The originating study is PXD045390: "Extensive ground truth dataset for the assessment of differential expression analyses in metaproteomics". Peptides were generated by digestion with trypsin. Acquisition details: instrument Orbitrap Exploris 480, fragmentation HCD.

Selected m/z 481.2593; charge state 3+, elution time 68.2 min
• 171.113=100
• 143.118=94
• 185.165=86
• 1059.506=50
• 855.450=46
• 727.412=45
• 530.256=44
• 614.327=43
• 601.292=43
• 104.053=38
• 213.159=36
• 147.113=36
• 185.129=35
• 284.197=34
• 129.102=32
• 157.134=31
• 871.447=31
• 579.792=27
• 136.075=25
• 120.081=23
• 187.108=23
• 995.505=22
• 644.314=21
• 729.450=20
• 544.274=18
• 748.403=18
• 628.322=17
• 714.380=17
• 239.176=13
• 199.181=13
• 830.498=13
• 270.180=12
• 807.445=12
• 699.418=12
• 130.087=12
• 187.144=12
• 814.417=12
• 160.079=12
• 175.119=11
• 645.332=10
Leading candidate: VAIVGMGGLGHM[+15.9949]GVK
Confidence: 0.70
Also possible: VAIVGM[+15.9949]GGLGHMGVK (0.25)
Assignments (first sequence):
• 171.113=100 b2
• 143.118=94 a2
• 185.165=86 internal IV-CO
• 1059.506=50 y11
• 855.450=46 n/a
• 727.412=45 n/a
• 530.256=44 y11++
• 614.327=43 n/a
• 601.292=43 n/a
• 104.053=38 imm(M)
• 213.159=36 internal IV
• 147.113=36 y1
• 185.129=35 internal AI
• 284.197=34 b3
• 129.102=32 y1-H2O
• 157.134=31 internal AI-CO
• 871.447=31 y9
• 579.792=27 y12++
• 136.075=25 n/a
• 120.081=23 n/a
• 187.108=23 n/a
• 995.505=22 y11-CH4SO
• 644.314=21 y6
• 729.450=20 n/a
• 544.274=18 n/a
• 748.403=18 n/a
• 628.322=17 n/a
• 714.380=17 n/a
• 239.176=13 n/a
• 199.181=13 n/a
• 830.498=13 n/a
• 270.180=12 internal IVG
• 807.445=12 y9-CH4SO
• 699.418=12 n/a
• 130.087=12 y1-NH3
• 187.144=12 n/a
• 814.417=12 y8
• 160.079=12 n/a
• 175.119=11 n/a
• 645.332=10 n/a